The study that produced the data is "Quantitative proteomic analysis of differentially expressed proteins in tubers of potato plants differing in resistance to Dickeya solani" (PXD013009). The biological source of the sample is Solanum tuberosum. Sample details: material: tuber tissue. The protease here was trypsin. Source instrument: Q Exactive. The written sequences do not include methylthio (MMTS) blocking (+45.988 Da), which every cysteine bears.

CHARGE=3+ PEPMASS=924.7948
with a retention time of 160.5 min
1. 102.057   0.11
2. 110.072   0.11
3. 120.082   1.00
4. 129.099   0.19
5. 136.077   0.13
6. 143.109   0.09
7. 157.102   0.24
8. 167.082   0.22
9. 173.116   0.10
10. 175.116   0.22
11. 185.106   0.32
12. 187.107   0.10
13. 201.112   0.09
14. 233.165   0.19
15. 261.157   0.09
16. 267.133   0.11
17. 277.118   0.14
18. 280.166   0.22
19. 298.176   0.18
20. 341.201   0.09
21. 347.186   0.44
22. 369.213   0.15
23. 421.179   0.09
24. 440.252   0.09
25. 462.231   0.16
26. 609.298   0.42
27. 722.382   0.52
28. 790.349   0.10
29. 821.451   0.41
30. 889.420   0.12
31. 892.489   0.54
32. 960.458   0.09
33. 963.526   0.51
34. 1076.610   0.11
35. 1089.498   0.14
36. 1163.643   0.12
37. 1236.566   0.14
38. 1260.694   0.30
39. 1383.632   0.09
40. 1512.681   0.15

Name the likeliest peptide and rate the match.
{"LFGDGYHVAEFFEPSLAAVLFDATR": "99%"}

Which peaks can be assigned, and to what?
Imm-F at 120.08, y8 at 892.49, y6 at 722.38, y9 at 963.53, y5 at 609.30, y7 at 821.45, y12 at 1260.69, internal PSL-H2O at 280.17, a2 at 233.17, internal PSL at 298.18, y4 at 462.23, b13 at 1512.68, internal PSLA at 369.21, b11 at 1236.57, b10 at 1089.50, internal EF at 277.12, Imm-Y at 136.08, b8 at 889.42, y11 at 1163.64, Imm-E at 102.06, y10 at 1076.61, Imm-H at 110.07, b7 at 790.35, internal PSLAA at 440.25, b2 at 261.16, b9 at 960.46, b12 at 1383.63

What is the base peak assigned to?
The peak at m/z 120.082 comes from Imm-F, that is, the immonium ion of phenylalanine.